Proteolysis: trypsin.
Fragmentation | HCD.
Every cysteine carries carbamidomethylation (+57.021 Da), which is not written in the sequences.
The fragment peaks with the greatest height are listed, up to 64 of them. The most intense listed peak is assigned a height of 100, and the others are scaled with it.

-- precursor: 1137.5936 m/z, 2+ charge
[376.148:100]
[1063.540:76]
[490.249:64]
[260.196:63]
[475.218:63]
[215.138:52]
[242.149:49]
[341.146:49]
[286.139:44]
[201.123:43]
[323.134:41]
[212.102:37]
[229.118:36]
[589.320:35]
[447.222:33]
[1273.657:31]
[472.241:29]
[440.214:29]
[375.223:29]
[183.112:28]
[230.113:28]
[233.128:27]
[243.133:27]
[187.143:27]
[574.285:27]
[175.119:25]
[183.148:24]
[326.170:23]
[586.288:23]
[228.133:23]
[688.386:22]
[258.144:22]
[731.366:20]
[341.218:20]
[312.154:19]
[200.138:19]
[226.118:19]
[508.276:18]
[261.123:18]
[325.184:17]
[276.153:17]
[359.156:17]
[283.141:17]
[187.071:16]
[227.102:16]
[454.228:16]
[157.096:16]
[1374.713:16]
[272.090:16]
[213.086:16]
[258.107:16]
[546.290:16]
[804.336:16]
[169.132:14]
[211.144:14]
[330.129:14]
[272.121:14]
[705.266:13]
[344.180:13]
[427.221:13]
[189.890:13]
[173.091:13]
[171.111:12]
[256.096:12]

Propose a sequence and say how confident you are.
VEGATLETVTPIPYDVVN[Deamidated]DLK, 0.99

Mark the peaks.
int PYD = 376.148 | y4 = 490.249 | y2 = 260.196 | int PYDV = 475.218 | b3 = 286.139 | a2 = 201.123 | int GAT-H2O = 212.102 | b2 = 229.118 | y5 = 589.320 | y11 = 1273.657 | y4-H2O = 472.241 | b5-H2O = 440.214 | y3 = 375.223 | int GAT = 230.113 | int PYDVV = 574.285 | int TLE-H2O = 326.170 | int PIPYD = 586.288 | y6 = 688.386 | a3 = 258.144 | int EGAT = 359.156 | y12 = 1374.713 | int EGA = 258.107 | int VN[Deamidated]D = 330.129 | int TLE = 344.180

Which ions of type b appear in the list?
b2 and b3.

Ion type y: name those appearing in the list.
y2, y3, y4, y5, y6, y11 and y12.

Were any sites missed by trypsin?
No missed sites.